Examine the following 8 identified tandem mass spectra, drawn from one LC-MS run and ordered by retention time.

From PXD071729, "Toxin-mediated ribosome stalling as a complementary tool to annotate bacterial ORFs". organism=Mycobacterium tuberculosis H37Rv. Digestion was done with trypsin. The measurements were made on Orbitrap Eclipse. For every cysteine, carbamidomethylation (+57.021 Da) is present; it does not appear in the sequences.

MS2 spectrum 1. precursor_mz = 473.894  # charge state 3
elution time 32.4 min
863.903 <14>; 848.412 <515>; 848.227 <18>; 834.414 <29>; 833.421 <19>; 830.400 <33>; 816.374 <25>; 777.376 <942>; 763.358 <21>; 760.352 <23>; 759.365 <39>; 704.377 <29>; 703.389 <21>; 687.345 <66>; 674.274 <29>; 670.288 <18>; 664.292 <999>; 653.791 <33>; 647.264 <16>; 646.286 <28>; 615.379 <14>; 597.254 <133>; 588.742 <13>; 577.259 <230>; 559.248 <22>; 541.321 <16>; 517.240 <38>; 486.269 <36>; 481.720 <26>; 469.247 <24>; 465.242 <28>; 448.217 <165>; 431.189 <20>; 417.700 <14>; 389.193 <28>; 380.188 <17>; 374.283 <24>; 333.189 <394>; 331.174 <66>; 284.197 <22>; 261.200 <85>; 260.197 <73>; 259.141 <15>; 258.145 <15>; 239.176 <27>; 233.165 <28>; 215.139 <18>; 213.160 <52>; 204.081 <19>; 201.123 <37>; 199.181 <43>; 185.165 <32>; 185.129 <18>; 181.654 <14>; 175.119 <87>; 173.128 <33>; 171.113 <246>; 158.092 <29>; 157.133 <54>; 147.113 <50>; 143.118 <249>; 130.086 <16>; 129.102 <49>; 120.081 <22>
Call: LLCAEGDGRDSAR [99%]
Labelled peaks:
* 175.119 = y1
* 333.189 = y3
* 448.217 = y4
* 331.174 = y6^2
* 481.720 = y9^2
* 517.240 = y10^2
* 597.254 = y11^2
* 653.791 = y12^2
* 158.092 = y1-17
* 431.189 = y4-17
* 588.742 = y11-17^2
* 199.181 = a2
Probably co-isolated: VALSEDGTR (2+, m/z 474.24): b2 171.113, b3 284.197, y5 577.259, y6 664.292, y7 777.376, y8 848.412

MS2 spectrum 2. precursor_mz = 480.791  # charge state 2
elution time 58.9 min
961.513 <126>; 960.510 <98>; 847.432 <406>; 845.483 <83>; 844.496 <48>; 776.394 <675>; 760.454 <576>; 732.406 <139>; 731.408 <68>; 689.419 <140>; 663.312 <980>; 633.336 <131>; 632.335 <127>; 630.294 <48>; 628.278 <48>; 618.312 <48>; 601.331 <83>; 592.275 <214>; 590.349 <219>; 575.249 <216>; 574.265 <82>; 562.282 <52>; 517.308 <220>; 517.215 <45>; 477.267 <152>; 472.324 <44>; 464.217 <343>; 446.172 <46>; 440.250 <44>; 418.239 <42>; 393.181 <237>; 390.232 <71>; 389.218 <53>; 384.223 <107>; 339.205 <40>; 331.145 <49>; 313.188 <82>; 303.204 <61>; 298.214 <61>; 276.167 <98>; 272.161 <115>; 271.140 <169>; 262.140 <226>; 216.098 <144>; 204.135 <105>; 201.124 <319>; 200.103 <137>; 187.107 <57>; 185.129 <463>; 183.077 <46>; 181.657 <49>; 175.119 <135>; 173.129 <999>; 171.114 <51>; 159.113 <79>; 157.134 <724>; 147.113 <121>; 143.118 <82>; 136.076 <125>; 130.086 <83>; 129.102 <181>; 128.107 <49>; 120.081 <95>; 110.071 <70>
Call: TVAVLSSVGK [99%]
Labelled peaks:
* 147.113 = y1
* 204.135 = y2
* 303.204 = y3
* 390.232 = y4
* 477.267 = y5
* 590.349 = y6
* 689.419 = y7
* 760.454 = y8
* 201.124 = b2
* 272.161 = b3
* 129.102 = y1-18
* 130.086 = y1-17
* 187.107 = y2-17
* 173.129 = a2
Probably co-isolated: LAIAQAMDK (2+, m/z 480.76): b2 185.129, y2 262.140, b3 298.214, y3 393.181, y4 464.217, y5 592.275, y6 663.312, y7 776.394, y8 847.432

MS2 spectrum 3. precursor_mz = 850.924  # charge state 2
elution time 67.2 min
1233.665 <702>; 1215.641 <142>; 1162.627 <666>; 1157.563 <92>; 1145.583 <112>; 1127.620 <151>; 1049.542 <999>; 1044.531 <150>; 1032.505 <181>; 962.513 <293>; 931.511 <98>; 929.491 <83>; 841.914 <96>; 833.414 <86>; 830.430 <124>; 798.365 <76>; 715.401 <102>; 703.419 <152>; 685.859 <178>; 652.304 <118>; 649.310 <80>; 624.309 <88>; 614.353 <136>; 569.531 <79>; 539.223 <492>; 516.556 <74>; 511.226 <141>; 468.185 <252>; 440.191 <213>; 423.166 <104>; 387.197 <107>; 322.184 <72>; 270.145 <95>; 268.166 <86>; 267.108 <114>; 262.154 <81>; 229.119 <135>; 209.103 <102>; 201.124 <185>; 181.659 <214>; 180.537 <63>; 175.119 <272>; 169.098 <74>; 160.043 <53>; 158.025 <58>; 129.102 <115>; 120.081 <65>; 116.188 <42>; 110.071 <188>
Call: SNEHAISCVSAGSILR [90%]
Labelled peaks:
* 175.119 = y1
* 703.419 = y7
* 962.513 = y9
* 1049.542 = y10
* 1162.627 = y11
* 1233.665 = y12
* 685.859 = y13^2
* 468.185 = b4
* 539.223 = b5
* 652.304 = b6
* 1032.505 = y10-17
* 1215.641 = y12-18
* 440.191 = a4
* 511.226 = a5
* 624.309 = a6
* 841.914 = prec-18^2
* 201.124 = IS internal
* 209.103 = HA internal
* 267.108 = EH internal
* 110.071 = H immonium

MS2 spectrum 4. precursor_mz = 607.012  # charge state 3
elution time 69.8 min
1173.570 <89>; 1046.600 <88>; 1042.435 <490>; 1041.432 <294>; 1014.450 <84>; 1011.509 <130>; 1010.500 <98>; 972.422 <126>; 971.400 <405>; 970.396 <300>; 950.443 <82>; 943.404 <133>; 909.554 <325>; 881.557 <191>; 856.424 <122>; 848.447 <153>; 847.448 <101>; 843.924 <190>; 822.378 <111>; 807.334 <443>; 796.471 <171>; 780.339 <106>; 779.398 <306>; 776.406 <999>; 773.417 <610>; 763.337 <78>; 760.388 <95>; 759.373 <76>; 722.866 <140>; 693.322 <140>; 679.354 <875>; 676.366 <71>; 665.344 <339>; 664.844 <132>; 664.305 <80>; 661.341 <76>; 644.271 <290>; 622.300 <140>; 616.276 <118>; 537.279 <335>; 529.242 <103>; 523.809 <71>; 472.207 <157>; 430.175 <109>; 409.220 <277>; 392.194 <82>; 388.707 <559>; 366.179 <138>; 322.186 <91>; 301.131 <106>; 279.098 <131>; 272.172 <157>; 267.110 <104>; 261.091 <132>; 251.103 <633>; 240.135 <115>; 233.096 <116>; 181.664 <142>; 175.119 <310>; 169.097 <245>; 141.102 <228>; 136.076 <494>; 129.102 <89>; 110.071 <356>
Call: LRAGELVGLHPEATISR [90%]
Labelled peaks:
* 175.119 = y1
* 676.366 = y6
* 773.417 = y7
* 796.471 = b8
* 909.554 = b9
* 1046.600 = b10
* 523.809 = b10^2
* 881.557 = a9
* 110.071 = H immonium
Probably co-isolated: DYVEHYYAPAAQSFR (3+, m/z 606.28): b2 279.098, y2 322.186, y3 409.220, y4 537.279, b5 644.271, y6 679.354, y7 776.406, b6 807.334, y8 847.448, b7 970.396, b8 1041.432, y10 1173.570

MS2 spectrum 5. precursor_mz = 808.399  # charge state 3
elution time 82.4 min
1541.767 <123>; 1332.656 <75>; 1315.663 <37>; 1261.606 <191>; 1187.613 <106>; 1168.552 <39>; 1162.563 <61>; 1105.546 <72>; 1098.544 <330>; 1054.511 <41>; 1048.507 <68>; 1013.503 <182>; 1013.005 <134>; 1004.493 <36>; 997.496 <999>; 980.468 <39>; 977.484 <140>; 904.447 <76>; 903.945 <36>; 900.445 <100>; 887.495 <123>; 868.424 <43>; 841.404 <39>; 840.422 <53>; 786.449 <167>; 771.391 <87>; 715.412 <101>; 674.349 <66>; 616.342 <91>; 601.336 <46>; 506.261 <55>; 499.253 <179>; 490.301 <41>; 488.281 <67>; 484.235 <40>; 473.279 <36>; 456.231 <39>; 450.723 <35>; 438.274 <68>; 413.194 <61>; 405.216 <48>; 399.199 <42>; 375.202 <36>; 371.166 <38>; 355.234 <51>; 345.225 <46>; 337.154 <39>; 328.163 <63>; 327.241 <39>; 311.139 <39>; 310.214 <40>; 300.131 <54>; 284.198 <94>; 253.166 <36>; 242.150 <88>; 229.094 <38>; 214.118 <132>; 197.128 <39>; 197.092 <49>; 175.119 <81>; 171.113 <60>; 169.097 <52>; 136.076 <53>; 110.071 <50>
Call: VNNAAFAGHPEQGGWTAVQLAER [99%]
Labelled peaks:
* 175.119 = y1
* 375.202 = y3
* 488.281 = y4
* 616.342 = y5
* 715.412 = y6
* 786.449 = y7
* 887.495 = y8
* 1187.613 = y11
* 1315.663 = y12
* 1541.767 = y14
* 771.391 = y14^2
* 868.424 = y16^2
* 903.945 = y17^2
* 977.484 = y18^2
* 1013.005 = y19^2
* 1048.507 = y20^2
* 1105.546 = y21^2
* 1162.563 = y22^2
* 214.118 = b2
* 328.163 = b3
* 399.199 = b4
* 1004.493 = y19-17^2
* 197.092 = b2-17
* 311.139 = b3-17
* 300.131 = NNA internal
* 371.166 = NNAA internal
* 413.194 = FAGH internal
* 110.071 = H immonium
* 904.447 = y17^2 iso1
* 1013.503 = y19^2 iso1
Probably co-isolated: LGLAYTPPEAEEGLR (2+, m/z 808.42): b2 171.113, b3 284.198, y3 345.225, b4 355.234, y6 674.349, y8 900.445, y9 997.496, y10 1098.544, y11 1261.606

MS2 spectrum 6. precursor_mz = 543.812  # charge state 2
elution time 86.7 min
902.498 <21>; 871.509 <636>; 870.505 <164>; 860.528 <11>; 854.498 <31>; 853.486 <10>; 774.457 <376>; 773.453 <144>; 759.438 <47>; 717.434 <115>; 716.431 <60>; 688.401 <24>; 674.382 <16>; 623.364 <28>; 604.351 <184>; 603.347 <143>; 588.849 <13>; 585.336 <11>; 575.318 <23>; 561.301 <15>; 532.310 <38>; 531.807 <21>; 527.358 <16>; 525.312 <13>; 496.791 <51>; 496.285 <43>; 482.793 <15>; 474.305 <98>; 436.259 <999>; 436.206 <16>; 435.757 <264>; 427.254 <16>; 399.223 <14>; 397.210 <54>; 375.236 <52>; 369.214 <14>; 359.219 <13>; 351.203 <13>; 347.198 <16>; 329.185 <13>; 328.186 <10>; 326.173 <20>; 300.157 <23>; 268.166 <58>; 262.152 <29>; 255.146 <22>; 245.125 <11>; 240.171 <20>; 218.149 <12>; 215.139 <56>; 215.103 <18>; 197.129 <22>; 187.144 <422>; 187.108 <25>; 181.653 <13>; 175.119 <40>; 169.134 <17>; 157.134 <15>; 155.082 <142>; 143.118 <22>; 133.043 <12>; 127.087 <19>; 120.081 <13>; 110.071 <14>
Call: DVIALVETAR [90%]
Labelled peaks:
* 175.119 = y1
* 347.198 = y3
* 575.318 = y5
* 688.401 = y6
* 759.438 = y7
* 215.103 = b2
* 328.186 = b3
* 399.223 = b4
* 854.498 = y8-18
* 187.108 = a2
Probably co-isolated: TLPGIEVLSR (2+, m/z 542.82): b2 215.139, y2 262.152, b4 369.214, y3 375.236, y4 474.305, y5 603.347, y6 716.431, y7 773.453, y8 870.505

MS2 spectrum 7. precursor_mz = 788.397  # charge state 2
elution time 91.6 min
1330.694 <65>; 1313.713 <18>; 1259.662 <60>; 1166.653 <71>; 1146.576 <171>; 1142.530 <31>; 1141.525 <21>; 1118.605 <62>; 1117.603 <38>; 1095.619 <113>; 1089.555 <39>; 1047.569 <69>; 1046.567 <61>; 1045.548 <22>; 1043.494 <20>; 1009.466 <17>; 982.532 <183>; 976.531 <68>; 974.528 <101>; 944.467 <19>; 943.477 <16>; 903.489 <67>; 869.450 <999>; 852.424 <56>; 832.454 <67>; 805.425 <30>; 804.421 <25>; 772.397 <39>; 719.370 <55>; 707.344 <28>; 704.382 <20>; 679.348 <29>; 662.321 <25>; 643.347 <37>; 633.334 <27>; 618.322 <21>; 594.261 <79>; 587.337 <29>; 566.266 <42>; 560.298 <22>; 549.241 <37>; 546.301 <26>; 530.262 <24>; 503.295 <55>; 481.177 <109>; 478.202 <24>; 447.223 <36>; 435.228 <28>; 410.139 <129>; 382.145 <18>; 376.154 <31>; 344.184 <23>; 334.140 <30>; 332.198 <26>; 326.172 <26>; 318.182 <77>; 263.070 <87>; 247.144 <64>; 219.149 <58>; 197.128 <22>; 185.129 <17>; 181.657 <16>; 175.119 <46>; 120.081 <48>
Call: M(+15.99)DFALLPPEVNSAR [99%]
Labelled peaks:
* 175.119 = y1
* 546.301 = y5
* 772.397 = y7
* 869.450 = y8
* 435.228 = y8^2
* 982.532 = y9
* 1095.619 = y10
* 1166.653 = y11
* 1313.713 = y12
* 263.070 = b2
* 410.139 = b3
* 481.177 = b4
* 594.261 = b5
* 707.344 = b6
* 852.424 = y8-17
* 530.262 = b5-64
* 643.347 = b6-64
* 382.145 = a3
* 566.266 = a5
* 679.348 = a6
* 185.129 = AL internal
* 326.172 = PEV internal
* 332.198 = FAL internal
* 334.140 = DFA internal
* 447.223 = DFAL internal
* 120.081 = F immonium
Probably co-isolated: FVALGDAALTDGALSR (2+, m/z 788.92): b2 247.144, b3 318.182, y5 503.295, y6 618.322, y7 719.370, y8 832.454, y9 903.489, y10 974.528, y11 1089.555, y12 1146.576, y13 1259.662, y14 1330.694

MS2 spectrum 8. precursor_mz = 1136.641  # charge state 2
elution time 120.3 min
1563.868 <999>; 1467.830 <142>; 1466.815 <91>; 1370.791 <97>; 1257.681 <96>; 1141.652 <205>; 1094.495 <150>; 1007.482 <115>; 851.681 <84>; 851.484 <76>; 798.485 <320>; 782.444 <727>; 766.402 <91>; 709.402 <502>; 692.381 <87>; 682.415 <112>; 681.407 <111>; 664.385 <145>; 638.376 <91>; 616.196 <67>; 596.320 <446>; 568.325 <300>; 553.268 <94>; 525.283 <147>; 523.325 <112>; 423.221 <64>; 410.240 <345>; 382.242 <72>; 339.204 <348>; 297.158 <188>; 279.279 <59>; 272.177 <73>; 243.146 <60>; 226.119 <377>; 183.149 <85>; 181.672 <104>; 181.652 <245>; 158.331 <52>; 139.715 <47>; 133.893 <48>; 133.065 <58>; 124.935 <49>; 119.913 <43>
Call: APQLWLPPLDETIPLSAALAR [90%]
Labelled peaks:
* 798.485 = y8
* 1141.652 = y11
* 1466.815 = y14
* 1563.868 = y15
* 782.444 = y15^2
* 297.158 = b3
* 410.240 = b4
* 596.320 = b5
* 709.402 = b6
* 692.381 = b6-17
* 382.242 = a4
* 568.325 = a5
* 681.407 = a6
* 226.119 = PQ internal
* 339.204 = PQL internal
* 525.283 = PQLW internal
* 1467.830 = y14 iso1